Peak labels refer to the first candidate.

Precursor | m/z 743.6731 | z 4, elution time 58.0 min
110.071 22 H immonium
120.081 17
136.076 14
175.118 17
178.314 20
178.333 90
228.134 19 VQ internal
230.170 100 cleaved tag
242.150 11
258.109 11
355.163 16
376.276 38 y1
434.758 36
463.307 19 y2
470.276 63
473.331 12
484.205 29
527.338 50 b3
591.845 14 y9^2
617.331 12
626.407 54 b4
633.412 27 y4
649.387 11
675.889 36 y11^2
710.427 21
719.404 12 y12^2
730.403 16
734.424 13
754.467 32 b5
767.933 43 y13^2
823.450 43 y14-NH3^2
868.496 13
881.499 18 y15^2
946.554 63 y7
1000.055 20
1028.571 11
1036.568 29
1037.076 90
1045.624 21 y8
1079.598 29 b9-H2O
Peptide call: [TMT6plex]-TPVVQNAASIVQPSPAHVGQQGLSK[TMT6plex], probability 99%
Modifications: a TMT 6/10/11-plex tag on the N-terminus and a TMT 6/10/11-plex tag on K25 | Cleavages seen: 13 of 24 | Protein: Transcriptional repressor p66-beta (GATAD2B, Q8WXI9) | Protein positions: 200-224 | Organism: Homo sapiens | Order taken from the database: T1-V3, N6-I10, V11-Q12, P15-A16, G19-Q21, G22-L23

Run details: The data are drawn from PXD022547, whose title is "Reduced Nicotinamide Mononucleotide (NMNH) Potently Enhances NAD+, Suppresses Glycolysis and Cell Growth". The sample derives from Homo sapiens. Proteins extracted in 8 M urea, reduced, alkylated, trypsin digested 14 h, TMT sixplex labelled, pooled, desalted, HPLC fractionated; nano-LC-MS/MS on Orbitrap Fusion Lumos in data-dependent acquisition. Conditions of this sample: material: cultured cells. Cleavage enzyme: trypsin. Instrument: Orbitrap Fusion Lumos; fragmentation: HCD.